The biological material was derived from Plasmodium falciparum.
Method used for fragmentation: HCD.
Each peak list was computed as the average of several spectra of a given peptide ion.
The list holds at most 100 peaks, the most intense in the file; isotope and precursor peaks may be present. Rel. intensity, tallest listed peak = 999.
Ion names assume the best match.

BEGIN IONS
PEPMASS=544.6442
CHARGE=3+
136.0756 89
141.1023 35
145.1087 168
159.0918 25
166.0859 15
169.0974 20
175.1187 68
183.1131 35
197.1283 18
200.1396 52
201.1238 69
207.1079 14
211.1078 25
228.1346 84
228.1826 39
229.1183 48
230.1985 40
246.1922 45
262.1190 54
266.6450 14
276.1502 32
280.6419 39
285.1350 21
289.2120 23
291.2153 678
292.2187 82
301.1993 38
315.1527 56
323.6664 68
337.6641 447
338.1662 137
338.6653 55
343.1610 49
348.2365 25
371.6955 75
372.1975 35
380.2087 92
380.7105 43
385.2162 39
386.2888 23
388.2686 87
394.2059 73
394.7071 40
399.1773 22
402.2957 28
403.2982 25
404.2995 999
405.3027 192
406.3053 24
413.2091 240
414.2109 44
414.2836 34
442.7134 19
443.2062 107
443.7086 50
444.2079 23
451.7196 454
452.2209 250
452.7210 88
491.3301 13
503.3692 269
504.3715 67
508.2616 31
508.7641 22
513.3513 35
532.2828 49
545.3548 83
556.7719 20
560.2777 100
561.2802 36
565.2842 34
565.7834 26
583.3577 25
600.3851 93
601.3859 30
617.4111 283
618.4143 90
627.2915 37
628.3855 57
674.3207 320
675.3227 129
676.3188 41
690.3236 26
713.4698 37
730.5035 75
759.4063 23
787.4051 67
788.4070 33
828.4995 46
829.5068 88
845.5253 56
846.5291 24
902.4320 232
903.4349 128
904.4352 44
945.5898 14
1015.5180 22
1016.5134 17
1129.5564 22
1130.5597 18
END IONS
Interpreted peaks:
| m/z | ion |
|---|---|
| 291.2153 | y1 |
| 404.2995 | y2 |
| 503.3692 | y3 |
| 617.4111 | y4 |
| 845.5253 | y6 |
| 276.1502 | b1 |
| 413.2091 | b2 |
| 207.1079 | b2++ |
| 560.2777 | b3 |
| 280.6419 | b3++ |
| 674.3207 | b4 |
| 337.6641 | b4++ |
| 787.4051 | b5 |
| 394.2059 | b5++ |
| 902.4320 | b6 |
| 451.7196 | b6++ |
| 1015.5180 | b7 |
| 508.2616 | b7++ |
| 1129.5564 | b8 |
| 565.2842 | b8++ |
| 386.2888 | y2-H2O |
| 600.3851 | y4-NH3 |
| 713.4698 | y5-NH3 |
| 828.4995 | y6-NH3 |
| 442.7134 | b6-H2O++ |
| 443.2062 | b6-NH3++ |
| 556.7719 | b8-NH3++ |
| 385.2162 | a2 |
| 532.2828 | a3 |
| 759.4063 | a5 |
| 200.1396 | internal NI-CO |
| 201.1238 | internal ID-CO |
| 228.1346 | internal NI |
| 229.1183 | internal ID |
| 262.1190 | internal FN |
| 285.1350 | internal HF |
| 343.1610 | internal NID |
| 399.1773 | internal HFN |
| 145.1087 | whole tag |
| 292.2187 | y1 isotope |
| 338.1662 | b4++ isotope |
| 338.6653 | b4++ 2nd isotope |
| 394.7071 | b5++ isotope |
| 405.3027 | y2 isotope |
| 406.3053 | y2 2nd isotope |
| 414.2109 | b2 isotope |
| 443.7086 | b6-NH3++ isotope |
| 444.2079 | b6-NH3++ 2nd isotope |
| 452.2209 | b6++ isotope |
| 452.7210 | b6++ 2nd isotope |
| 504.3715 | y3 isotope |
| 508.7641 | b7++ isotope |
| 561.2802 | b3 isotope |
| 565.7834 | b8++ isotope |
| 601.3859 | y4-NH3 isotope |
| 618.4143 | y4 isotope |
| 675.3227 | b4 isotope |
| 676.3188 | b4 2nd isotope |
| 788.4070 | b5 isotope |
| 846.5291 | y6 isotope |
| 903.4349 | b6 isotope |
| 904.4352 | b6 2nd isotope |
| 1016.5134 | b7 isotope |
| 1130.5597 | b8 isotope |
Assignment: (+144.10)-MHFNIDLNVLK(+144.10), probability 99%
Modified residues: an iTRAQ 4-plex tag on the N-terminus and an iTRAQ 4-plex tag on K11; Explained intensity: 82%; Bonds covered: 10 of 10; Order not fixed by the main ion series: none